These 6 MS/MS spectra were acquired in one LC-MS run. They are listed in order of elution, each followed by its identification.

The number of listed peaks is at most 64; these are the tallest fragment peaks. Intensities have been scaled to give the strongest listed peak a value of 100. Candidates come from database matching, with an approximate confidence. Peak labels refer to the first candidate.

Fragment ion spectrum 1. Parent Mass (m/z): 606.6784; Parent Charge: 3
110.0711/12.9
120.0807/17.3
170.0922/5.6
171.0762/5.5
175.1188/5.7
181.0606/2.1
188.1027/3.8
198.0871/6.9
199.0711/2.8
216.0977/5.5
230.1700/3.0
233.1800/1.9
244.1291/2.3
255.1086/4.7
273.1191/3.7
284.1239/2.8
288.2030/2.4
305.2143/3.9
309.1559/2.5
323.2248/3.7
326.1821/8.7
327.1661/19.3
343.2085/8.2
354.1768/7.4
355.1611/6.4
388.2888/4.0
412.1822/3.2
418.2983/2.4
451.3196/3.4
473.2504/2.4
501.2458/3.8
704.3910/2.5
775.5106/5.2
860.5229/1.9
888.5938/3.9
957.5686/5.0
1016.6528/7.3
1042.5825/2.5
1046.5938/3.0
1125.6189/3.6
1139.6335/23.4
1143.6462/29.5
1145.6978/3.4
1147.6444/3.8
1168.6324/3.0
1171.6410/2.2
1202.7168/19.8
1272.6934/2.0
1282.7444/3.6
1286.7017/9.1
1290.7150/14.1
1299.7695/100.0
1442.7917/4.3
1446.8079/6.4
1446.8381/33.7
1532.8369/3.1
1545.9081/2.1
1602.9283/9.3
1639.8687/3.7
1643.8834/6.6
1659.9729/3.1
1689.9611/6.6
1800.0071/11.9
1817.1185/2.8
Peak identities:
mz,ion
175.12,y1
343.21,y3
775.51,y4
888.59,y5
1016.65,y6
1145.70,y7
1202.72,y8
1299.77,y9
1446.84,y10
1545.91,y11
1602.93,y12
1689.96,y13
216.10,b2
273.12,b3
326.18,y3-NH3
1282.74,y9-NH3
198.09,b2-H2O
199.07,b2-NH3
255.11,b3-H2O
354.18,b4-H2O
355.16,b4-NH3
501.25,b5-H2O
188.10,a2
244.13,int. SGV
284.12,int. PGE
412.18,int. PGEQ
957.57,int. PGEQIK[TMTpro]
120.08,imm. F
305.21,cleaved tag
Match: QSGVFPGEQIK[TMTpro]PAR
How sure: secure, 99%
Elemental formula: C75[13C]7H133N21[15N]2O23

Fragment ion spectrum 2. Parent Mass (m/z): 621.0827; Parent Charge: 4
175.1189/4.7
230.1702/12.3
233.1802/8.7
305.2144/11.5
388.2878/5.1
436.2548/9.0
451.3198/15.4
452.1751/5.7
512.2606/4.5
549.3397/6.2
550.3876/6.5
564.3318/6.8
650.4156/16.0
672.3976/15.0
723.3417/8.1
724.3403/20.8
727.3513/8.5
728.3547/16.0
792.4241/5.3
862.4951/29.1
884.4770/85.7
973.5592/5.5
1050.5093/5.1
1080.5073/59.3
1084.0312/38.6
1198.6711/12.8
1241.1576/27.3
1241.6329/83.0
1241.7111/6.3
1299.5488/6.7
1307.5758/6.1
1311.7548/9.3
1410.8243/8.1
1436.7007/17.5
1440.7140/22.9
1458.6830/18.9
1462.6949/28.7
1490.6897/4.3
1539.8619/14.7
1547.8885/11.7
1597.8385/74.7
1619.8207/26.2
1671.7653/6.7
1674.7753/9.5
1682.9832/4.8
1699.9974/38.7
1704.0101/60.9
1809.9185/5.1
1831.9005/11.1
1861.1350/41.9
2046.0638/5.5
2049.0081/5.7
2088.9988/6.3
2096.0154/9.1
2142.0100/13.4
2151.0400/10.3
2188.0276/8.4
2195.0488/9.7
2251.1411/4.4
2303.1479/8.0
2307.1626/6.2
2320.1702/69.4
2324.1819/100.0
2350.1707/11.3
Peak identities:
mz,ion
451.32,y1
650.42,y3
884.48,y5
2046.06,y13
436.25,b1
549.34,b2
792.42,b5
1050.51,b7
1597.84,b9
1831.90,b11
1241.16,prec++
305.21,cleaved tag
Match: [TMTpro]-MLGGEEEK[TMTpro]DPDAQK[TMTpro] with a sodium ion in place of a proton (+21.982 Da) (unlocalised)
How sure: probable, 90%

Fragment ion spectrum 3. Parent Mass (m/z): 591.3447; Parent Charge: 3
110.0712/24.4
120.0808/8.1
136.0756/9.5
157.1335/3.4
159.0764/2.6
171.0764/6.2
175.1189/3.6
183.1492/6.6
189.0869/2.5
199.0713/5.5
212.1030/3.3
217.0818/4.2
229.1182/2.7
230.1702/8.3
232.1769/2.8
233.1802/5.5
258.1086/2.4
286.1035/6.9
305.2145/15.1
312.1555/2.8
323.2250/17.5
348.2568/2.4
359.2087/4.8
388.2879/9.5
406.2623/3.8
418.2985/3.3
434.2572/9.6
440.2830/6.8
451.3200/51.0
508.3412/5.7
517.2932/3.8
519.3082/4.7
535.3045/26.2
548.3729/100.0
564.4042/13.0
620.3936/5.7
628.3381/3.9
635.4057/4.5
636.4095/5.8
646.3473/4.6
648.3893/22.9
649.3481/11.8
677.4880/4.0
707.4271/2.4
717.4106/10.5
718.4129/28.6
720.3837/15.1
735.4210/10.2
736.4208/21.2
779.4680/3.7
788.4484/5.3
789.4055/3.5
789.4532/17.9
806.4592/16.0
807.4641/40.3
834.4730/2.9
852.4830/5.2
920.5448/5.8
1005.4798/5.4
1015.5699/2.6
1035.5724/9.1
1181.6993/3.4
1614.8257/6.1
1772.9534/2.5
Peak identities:
mz,ion
451.32,y1
548.37,y2
635.41,y3
434.26,b1
535.30,b2
648.39,b3
735.42,b4
806.46,b5
517.29,b2-H2O
717.41,b4-H2O
788.45,b5-H2O
406.26,a1
620.39,a3
707.43,a4
159.08,int. SA
171.08,int. TS-H2O
189.09,int. TS
199.07,int. DT-H2O
217.08,int. DT
229.12,int. ID
305.21,cleaved tag
636.41,y3 iso1
718.41,b4-H2O iso1
736.42,b4 iso1
789.45,b5-H2O iso1
807.46,b5 iso1
Match: [TMTpro]-ETISAIDTSPK[TMTpro] isolated at M+2
How sure: secure, 99%
Elemental formula: C65[13C]14H134N14[15N]4O26

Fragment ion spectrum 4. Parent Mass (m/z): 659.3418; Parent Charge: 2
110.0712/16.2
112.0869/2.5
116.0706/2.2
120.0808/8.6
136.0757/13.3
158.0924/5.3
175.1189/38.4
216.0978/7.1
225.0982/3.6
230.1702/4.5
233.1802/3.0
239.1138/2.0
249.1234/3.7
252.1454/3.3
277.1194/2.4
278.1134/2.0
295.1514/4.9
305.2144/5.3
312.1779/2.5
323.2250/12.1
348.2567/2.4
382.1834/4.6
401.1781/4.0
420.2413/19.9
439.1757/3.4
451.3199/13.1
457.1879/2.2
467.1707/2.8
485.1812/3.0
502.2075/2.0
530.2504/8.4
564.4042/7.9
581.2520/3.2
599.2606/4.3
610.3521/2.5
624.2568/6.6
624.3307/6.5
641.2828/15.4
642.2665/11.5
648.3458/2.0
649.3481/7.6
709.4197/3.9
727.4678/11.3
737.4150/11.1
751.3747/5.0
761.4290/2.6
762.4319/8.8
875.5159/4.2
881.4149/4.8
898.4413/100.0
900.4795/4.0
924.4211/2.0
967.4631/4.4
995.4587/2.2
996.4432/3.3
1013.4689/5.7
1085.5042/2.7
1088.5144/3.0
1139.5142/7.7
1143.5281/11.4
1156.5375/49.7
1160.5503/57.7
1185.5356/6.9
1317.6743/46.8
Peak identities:
mz,ion
175.12,y1
751.37,y6
898.44,y7
420.24,b1
624.33,b3
737.42,b4
900.48,b5
158.09,y1-NH3
401.18,y3-NH3
881.41,y7-NH3
709.42,a4
1317.67,prec
112.09,imm. R-NH3
120.08,imm. F
136.08,imm. Y
305.21,cleaved tag
Match: [TMTpro]-N[Deamidated]FGLYNER
How sure: secure, 99%
Elemental formula: C53[13C]7H89N13[15N]2O18

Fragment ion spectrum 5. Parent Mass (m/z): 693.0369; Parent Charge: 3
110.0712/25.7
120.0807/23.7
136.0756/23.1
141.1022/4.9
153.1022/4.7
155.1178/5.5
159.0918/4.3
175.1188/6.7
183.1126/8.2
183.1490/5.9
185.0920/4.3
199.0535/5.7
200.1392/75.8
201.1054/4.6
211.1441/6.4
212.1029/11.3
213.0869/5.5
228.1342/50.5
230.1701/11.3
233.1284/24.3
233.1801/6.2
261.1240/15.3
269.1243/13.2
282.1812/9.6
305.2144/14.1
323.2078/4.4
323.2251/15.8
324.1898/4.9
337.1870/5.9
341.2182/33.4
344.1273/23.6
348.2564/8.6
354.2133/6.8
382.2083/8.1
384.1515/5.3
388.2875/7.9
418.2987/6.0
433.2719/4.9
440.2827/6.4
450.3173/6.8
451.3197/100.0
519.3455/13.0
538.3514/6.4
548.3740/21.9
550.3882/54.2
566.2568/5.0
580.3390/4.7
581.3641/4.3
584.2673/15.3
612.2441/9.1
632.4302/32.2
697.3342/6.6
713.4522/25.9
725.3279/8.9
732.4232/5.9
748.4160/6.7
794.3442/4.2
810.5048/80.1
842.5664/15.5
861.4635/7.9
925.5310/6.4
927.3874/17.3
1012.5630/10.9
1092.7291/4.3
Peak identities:
mz,ion
451.32,y1
550.39,y2
713.45,y3
810.50,y4
925.53,y5
1012.56,y6
228.13,b2
341.22,b3
323.21,b3-H2O
324.19,b3-NH3
200.14,a2
183.15,int. IP-CO
185.09,int. DP-CO
211.14,int. IP
212.10,int. PN
213.09,int. DP
233.13,int. PY-CO
261.12,int. PY
269.12,int. PNG
344.13,int. PMD
382.21,int. PNGL
384.15,int. DPNG
584.27,int. PNGLSD
612.24,int. PMDPNG
136.08,imm. Y
305.21,cleaved tag
Match: NLIPMDPNGLSDPYVK[TMTpro]
How sure: secure, 99%
Elemental formula: C87[13C]7H150N20[15N]2O28S

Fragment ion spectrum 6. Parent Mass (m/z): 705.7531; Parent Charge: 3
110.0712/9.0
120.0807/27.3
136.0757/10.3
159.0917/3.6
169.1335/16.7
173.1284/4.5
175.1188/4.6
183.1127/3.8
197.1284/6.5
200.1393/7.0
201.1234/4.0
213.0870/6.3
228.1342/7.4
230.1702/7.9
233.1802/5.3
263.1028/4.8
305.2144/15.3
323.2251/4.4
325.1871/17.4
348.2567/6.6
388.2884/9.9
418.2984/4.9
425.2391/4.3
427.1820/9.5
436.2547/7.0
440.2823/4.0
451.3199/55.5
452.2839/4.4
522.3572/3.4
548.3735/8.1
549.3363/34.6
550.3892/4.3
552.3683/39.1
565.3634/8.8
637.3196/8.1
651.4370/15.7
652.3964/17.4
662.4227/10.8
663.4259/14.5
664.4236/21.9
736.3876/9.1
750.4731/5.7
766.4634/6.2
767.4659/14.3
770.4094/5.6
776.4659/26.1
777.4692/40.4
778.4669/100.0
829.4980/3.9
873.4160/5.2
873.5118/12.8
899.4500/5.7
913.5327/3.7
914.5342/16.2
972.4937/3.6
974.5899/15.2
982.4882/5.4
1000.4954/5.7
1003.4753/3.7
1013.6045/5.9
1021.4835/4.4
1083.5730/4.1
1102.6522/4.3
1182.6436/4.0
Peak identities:
mz,ion
451.32,y1
552.37,y2
651.44,y3
766.46,y4
913.53,y5
436.25,b1
549.34,b2
662.42,b3
776.47,b4
873.51,b5
325.19,int. LNP
120.08,imm. F
305.21,cleaved tag
663.43,b3 iso1
664.42,b3 iso2
767.47,y4 iso1
777.47,b4 iso1
778.47,b4 iso2
914.53,y5 iso1
Match: [TMTpro]-MLLNPVQVFDVTK[TMTpro] isolated at M+3
How sure: secure, 99%
Elemental formula: C85[13C]14H164N18[15N]4O25S

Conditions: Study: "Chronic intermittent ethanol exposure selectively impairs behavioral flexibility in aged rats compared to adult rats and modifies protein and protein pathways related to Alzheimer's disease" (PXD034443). Organism of origin: Rattus norvegicus. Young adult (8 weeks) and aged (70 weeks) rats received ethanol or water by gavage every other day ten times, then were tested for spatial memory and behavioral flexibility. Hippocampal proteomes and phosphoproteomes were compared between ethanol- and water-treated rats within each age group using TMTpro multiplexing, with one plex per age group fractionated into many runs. Proteins were subjected to digestion with trypsin. Source instrument: Q Exactive HF.